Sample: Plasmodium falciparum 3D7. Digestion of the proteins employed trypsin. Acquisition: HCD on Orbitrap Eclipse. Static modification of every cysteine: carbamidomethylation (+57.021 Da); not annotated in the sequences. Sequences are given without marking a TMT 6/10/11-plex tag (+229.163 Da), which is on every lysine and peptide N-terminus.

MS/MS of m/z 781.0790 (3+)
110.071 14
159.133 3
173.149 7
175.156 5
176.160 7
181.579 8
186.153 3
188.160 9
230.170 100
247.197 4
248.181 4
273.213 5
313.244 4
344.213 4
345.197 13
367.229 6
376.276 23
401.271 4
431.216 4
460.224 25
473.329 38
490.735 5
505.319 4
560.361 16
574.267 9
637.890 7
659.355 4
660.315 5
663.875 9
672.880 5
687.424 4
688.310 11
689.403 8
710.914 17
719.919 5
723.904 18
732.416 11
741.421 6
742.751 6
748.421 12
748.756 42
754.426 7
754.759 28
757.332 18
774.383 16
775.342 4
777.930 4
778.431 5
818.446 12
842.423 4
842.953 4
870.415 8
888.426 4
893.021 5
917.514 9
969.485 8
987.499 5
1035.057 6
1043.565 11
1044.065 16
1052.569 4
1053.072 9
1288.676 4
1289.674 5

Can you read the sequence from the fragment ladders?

Precursor (3+) at m/z 781.0790: neutral mass 2340.215 Da.

y ions, from the C-terminus, starting at water plus a proton (19.018):
y1 376.276: +357.258 = K(+229.16)
y2 473.329: +97.053 = P
y3 560.361: +87.032 = S
y4 689.403: +129.042 = E
y5 818.446: +129.043 = E
y6 917.514: +99.068 = V
Last y -> MH+ (whole peptide): 1423.71 = residues not identified by this step

b ladder, starting at 1.007 for a proton, read from the N-terminus:
b1 345.197: +344.190 = D with the terminal +229.16
b2 460.224: +115.027 = D
b3 574.267: +114.043 = N
b4 688.310: +114.043 = N

The complement of y 917.514 lies 736.41 from b 688.310: residues not identified by this step

So far the sequence reads DDNN(736.41 Da)VEESPK, with masses in place of the unread parts.

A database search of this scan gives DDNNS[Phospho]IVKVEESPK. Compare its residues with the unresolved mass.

Gap 736.41 -> S[Phospho]IVK[TMT6plex] (736.409)
Its calculated mass is 2340.218 Da, and the precursor gives 2340.215.

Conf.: almost certain
Peak assignments: 230.17 [intact tag], 345.20 [b1], 376.28 [y1], 460.22 [b2], 473.33 [y2], 560.36 [y3], 574.27 [b3], 637.89 [y7^2], 660.32 [a4], 663.88 [b8-H3PO4^2], 687.42 [y8^2], 688.31 [b4], 689.40 [y4], 748.42 [precursor-H3PO4^3], 757.33 [b5-H3PO4], 777.93 [b10-H3PO4^2], 778.43 [b10-H3PO4^2 M+1], 818.45 [y5], 870.42 [b6-H3PO4], 917.51 [y6], 969.49 [b7-H3PO4]